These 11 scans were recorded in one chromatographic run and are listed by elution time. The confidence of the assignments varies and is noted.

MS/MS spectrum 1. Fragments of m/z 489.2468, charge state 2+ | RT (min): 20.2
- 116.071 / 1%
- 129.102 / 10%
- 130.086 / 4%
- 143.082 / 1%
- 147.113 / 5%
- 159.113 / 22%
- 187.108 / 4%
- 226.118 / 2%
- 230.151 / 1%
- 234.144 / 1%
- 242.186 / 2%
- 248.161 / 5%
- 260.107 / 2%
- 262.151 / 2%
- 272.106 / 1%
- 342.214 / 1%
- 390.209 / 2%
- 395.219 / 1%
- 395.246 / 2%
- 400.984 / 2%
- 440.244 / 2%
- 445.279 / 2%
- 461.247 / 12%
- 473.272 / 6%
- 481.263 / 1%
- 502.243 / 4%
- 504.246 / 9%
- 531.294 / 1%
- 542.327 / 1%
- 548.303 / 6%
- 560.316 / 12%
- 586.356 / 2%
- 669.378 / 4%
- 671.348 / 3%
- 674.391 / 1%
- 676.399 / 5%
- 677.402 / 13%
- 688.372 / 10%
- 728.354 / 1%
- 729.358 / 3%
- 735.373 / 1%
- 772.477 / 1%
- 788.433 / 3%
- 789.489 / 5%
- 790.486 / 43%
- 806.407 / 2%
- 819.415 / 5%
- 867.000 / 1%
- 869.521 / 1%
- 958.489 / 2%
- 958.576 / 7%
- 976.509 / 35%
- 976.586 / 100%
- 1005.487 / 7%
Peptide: GTMQVAQSR
Probability correct: 90%
Mods: none
Protein's organism: Homo sapiens
Fragment annotation: 560.316 [y5+]; 461.247 [y4+]; 688.372 [y6+]; 819.415 [y7+]; 671.348 [y6-NH3+]; 390.209 [y3+]; 262.151 [y2+]; 272.106 [b3-H2O+]

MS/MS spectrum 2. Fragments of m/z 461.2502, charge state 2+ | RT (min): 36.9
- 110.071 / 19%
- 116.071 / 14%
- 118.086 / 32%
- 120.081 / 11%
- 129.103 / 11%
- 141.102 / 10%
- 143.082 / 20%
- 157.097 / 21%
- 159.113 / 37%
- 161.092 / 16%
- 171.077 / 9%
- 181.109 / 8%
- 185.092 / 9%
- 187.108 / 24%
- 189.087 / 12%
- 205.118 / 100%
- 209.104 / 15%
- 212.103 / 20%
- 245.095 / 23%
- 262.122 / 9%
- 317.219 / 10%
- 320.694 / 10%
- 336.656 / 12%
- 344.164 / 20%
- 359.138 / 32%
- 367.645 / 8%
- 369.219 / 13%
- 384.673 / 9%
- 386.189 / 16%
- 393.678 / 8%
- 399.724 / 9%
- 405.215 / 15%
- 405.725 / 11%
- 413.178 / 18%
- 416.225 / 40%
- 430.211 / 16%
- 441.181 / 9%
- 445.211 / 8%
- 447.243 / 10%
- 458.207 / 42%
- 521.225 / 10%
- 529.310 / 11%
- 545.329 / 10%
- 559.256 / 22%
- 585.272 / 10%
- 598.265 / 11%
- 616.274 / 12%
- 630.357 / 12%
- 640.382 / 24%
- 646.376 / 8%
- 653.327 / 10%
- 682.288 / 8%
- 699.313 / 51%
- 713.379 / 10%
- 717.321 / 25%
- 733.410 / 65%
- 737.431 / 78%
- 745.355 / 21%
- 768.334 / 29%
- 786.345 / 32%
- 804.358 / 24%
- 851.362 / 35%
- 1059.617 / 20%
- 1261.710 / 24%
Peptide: STSTLDLGK
Probability correct: 80%
Other contenders: other (prob. 20%)
Fragment annotation: 733.410 [y7+]; 187.108 [y2-NH3+]; 161.092 [a2+]; 189.087 [b2+]; 129.103 [y1-H2O+]; 317.219 [y3+]; 545.329 [y5+]; 171.077 [b2-H2O+]; 646.376 [y6+]
Likely also present: NPM[+15.9949]VTGTSV [z=2] - 118.086 [y1+]; 205.118 [y2+]; 212.103 [b2+]; 359.138 [b3+]; 458.207 [b4+]; 559.256 [b5+]; 616.274 [b6+]; 717.321 [b7+]; 804.358 [b8+]

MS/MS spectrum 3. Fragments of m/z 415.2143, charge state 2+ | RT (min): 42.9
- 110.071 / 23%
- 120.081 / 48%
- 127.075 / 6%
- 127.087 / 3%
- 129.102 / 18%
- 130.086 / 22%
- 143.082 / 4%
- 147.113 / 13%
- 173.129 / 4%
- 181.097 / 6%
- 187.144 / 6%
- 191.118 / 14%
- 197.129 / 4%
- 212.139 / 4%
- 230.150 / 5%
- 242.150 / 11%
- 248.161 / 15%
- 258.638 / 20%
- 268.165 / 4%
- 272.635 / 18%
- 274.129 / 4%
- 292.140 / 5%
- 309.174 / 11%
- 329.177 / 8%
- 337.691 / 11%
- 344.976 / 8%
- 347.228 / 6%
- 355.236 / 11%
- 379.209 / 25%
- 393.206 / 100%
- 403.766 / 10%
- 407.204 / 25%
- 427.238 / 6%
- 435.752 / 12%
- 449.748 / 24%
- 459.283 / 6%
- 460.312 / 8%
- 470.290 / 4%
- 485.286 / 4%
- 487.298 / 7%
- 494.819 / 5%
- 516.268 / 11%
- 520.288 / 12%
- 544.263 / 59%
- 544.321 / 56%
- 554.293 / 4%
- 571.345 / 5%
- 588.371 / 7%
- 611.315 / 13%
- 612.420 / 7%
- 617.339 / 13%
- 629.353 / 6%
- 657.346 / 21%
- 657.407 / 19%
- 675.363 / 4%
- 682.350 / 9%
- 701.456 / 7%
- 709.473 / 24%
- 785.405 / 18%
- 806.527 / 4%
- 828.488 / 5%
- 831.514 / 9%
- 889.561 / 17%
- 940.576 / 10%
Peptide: no reliable match
Seems to contain ions of: RSYHLQIVTK [z=3] - 147.113 [y1+]; 248.161 [y2+]; 347.228 [y3+]; 407.204 [b3+]; 460.312 [y4+]; 544.263 [b4+]; 588.371 [y5+]; 657.346 [b5+]; 701.456 [y6+]; 785.405 [b6+]

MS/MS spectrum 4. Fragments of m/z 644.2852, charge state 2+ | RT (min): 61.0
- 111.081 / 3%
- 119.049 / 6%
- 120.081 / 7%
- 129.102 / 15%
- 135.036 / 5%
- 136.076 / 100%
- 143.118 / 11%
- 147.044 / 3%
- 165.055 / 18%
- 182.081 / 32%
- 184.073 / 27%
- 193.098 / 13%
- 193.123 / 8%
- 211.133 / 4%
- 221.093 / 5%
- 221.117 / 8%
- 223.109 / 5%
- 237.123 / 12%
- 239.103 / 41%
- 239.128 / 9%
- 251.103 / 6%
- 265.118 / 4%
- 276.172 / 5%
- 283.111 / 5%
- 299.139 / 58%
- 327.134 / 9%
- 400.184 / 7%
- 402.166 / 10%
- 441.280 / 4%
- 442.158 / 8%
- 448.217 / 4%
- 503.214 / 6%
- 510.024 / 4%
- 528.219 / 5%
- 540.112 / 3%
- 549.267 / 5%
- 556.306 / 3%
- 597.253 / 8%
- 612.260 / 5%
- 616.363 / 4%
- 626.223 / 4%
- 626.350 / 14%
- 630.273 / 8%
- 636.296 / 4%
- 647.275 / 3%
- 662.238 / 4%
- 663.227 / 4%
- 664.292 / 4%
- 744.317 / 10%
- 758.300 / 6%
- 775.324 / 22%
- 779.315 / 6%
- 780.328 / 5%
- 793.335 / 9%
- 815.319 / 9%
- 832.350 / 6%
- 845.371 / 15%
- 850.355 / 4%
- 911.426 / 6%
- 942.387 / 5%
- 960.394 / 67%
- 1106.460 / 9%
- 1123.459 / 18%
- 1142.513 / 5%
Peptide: unknown
Seems to contain ions of: YYDTFKGDDY [z=2] - 182.081 [y1+]; 327.134 [b2+]; 442.158 [b3+]; 597.253 [y5+]; 744.317 [y6+]; 845.371 [y7+]; 960.394 [y8+]; 1123.459 [y9+]

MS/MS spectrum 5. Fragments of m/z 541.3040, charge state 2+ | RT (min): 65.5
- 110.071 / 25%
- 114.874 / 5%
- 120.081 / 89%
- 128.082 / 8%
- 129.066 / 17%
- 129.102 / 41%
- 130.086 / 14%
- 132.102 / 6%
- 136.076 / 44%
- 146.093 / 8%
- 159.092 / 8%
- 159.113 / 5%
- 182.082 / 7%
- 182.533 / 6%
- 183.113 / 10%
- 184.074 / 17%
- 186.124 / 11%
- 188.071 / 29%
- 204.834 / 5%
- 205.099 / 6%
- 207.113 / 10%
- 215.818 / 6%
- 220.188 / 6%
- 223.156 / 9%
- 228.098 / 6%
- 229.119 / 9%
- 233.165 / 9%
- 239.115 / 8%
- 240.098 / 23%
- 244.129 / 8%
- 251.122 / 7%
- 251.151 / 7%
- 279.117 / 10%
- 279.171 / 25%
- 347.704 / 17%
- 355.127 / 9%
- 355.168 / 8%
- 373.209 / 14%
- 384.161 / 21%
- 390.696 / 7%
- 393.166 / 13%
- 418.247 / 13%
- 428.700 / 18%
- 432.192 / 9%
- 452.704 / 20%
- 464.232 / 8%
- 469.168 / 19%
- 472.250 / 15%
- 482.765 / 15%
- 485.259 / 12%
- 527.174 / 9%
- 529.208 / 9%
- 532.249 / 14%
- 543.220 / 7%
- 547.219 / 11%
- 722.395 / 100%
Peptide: not identified

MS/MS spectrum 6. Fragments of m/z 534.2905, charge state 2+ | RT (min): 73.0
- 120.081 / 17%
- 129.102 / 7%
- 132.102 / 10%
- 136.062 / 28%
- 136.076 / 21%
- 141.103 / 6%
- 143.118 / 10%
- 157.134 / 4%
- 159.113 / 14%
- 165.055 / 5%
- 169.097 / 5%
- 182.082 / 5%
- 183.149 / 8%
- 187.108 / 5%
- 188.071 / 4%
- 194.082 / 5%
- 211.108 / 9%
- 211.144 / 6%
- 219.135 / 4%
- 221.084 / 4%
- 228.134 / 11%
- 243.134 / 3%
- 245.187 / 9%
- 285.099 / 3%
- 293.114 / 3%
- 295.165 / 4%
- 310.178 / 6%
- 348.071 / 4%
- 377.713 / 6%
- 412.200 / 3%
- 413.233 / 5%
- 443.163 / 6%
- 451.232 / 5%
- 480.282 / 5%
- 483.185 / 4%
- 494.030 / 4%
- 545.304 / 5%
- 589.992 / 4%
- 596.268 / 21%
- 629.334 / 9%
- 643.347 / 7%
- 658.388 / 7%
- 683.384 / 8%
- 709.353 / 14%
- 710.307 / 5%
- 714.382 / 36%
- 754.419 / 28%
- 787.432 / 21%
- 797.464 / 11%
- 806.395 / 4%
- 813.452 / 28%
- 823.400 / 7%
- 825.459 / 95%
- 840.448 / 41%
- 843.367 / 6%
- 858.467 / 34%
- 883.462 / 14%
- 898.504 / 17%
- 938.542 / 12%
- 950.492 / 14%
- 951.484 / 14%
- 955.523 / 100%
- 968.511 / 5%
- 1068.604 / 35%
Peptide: VQTEDHLLL
Probability correct: 85%
Other contenders: other (prob. 15%)
Mods: none
Protein's organism: Homo sapiens
Fragment annotation: 840.448 [y7+]; 951.484 [y8-NH3+]; 950.492 [y8-H2O+]; 228.134 [b2+]; 132.102 [y1+]; 245.187 [y2+]; 211.108 [b2-NH3+]; 823.400 [b7+]; 968.511 [y8+]; 710.307 [b6+]; 412.200 [b7++]

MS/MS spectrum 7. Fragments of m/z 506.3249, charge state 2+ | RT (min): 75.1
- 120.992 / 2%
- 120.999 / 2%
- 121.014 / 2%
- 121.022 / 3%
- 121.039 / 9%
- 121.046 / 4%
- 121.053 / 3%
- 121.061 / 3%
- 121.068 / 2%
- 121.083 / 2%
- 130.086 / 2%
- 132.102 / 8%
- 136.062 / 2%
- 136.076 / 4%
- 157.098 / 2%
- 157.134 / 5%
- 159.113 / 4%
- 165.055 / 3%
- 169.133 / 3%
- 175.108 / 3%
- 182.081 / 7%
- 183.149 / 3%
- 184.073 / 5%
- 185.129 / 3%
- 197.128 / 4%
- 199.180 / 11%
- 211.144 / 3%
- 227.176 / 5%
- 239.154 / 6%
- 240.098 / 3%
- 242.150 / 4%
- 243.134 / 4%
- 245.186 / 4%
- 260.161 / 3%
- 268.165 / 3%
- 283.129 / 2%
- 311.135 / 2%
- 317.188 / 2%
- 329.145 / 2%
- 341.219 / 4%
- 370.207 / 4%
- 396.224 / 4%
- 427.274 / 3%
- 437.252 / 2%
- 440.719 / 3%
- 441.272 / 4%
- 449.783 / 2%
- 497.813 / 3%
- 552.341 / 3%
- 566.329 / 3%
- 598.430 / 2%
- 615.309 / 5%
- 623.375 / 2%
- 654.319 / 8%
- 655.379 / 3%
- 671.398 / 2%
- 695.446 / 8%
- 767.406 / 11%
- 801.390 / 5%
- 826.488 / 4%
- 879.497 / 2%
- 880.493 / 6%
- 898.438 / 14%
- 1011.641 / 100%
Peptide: unassigned

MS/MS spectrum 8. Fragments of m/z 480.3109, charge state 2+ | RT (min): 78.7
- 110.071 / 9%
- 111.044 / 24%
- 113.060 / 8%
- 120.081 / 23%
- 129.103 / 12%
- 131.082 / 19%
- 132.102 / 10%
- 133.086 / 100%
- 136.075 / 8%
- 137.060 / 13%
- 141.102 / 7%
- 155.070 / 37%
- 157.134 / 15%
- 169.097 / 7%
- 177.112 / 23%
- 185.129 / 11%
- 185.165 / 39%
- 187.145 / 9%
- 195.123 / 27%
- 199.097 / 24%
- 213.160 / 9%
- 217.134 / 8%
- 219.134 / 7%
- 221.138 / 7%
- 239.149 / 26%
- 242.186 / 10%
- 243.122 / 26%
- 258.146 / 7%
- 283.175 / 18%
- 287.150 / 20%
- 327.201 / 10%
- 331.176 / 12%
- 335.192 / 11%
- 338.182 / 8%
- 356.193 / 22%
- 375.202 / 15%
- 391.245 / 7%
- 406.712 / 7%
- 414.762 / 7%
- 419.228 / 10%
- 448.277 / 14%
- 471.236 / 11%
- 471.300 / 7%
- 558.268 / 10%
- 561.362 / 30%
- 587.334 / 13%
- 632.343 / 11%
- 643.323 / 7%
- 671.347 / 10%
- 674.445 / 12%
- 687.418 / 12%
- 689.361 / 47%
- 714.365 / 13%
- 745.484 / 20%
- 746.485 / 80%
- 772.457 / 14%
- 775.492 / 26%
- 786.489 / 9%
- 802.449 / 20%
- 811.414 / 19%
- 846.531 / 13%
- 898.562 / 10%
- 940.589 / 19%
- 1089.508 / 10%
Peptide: IATLLKTSL
Probability correct: 85%
Other contenders: other (prob. 15%)
Mods: none
Protein's organism: Homo sapiens
Fragment annotation: 561.362 [y5+]; 775.492 [y7+]; 157.134 [a2+]; 448.277 [y4+]; 846.531 [y8+]; 674.445 [y6+]; 185.129 [b2+]; 132.102 [y1+]; 414.762 [b8++]; 219.134 [y2+]
Likely also present: SALGYLHSL [z=2] - 356.193 [y3+]; 632.343 [y5+]; 689.361 [y6+]; 802.449 [y7+]

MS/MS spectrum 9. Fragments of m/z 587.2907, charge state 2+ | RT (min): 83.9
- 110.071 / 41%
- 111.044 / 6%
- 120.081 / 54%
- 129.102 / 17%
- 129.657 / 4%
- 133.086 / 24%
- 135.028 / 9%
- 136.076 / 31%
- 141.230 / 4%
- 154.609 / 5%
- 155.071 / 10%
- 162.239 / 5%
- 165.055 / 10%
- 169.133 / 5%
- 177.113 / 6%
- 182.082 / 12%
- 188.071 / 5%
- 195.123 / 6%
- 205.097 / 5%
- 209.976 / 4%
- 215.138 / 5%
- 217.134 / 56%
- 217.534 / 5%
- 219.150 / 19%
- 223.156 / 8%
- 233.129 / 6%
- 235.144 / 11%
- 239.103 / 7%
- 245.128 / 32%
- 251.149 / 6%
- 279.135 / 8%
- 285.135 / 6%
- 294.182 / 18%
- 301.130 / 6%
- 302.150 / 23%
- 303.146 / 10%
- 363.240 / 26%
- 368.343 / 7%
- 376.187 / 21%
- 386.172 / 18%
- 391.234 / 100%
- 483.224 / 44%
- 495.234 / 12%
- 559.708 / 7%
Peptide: HYPPPVPFGY
Probability correct: 95%
Mods: none
Protein's organism: Homo sapiens
Fragment annotation: 391.234 [internal PPPV]; 120.081 [imm F]; 483.224 [y4+]; 110.071 [imm H]; 136.076 [imm Y]; 302.150 [internal PFG]; 294.182 [internal PPV]; 386.172 [y3+]; 182.082 [y1+]; 495.234 [b4+]; 239.103 [y2+]; 301.130 [b2+]

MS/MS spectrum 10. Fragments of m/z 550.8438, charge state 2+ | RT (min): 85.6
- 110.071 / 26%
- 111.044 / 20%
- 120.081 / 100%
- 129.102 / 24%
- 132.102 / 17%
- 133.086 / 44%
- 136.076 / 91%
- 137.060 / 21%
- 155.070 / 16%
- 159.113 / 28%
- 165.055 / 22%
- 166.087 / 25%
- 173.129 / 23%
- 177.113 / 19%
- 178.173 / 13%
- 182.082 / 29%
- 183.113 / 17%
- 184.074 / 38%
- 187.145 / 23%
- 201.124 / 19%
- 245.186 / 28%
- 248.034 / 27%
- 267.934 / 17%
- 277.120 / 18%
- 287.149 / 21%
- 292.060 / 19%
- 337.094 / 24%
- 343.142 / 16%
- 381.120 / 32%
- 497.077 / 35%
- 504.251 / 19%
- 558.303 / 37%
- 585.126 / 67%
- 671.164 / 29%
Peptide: no reliable match

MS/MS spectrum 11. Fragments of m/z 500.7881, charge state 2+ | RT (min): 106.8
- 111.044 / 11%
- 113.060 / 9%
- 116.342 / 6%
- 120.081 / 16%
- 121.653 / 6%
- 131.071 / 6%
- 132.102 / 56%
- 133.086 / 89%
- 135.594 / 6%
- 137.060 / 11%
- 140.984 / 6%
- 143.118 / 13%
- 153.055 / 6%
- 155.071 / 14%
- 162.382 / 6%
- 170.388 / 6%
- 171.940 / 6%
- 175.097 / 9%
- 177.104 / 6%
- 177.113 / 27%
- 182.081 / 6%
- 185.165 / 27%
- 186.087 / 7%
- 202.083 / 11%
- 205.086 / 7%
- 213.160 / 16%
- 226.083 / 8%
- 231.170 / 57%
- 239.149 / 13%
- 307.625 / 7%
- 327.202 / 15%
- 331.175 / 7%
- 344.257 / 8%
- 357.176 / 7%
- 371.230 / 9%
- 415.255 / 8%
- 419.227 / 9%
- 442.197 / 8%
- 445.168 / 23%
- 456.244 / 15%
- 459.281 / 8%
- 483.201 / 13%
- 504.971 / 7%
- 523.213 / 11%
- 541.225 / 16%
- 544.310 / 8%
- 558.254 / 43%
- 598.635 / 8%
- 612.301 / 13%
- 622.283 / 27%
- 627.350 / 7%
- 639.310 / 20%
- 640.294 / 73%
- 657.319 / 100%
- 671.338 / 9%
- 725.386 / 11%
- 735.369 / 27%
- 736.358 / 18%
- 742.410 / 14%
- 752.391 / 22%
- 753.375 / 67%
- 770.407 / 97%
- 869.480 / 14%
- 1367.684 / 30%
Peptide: SNNEIVLVL
Probability correct: 95%
Mods: none
Protein's organism: Homo sapiens
Fragment annotation: 657.319 [b6+]; 770.407 [b7+]; 640.294 [b6-NH3+]; 753.375 [b7-NH3+]; 231.170 [y2+]; 132.102 [y1+]; 558.254 [b5+]; 445.168 [b4+]; 752.391 [b7-H2O+]; 639.310 [b6-H2O+]; 213.160 [y2-H2O+]; 541.225 [b5-NH3+]; 456.244 [internal NEIV]; 742.410 [a7+]; 869.480 [b8+]; 202.083 [b2+]; 344.257 [y3+]; 357.176 [internal NEI]

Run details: Sampled organism(s): Homo sapiens. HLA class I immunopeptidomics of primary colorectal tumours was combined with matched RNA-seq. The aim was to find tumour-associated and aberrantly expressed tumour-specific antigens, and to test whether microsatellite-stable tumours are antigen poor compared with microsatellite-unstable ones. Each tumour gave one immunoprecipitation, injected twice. Conditions of this sample: material: primary tumor tissue (colon); clinical group: gastrointestinal stromal tumor; extract: HLA class I peptides (W6/32 immunoprecipitation). Protease: none. Acquisition was done on Orbitrap Ascend.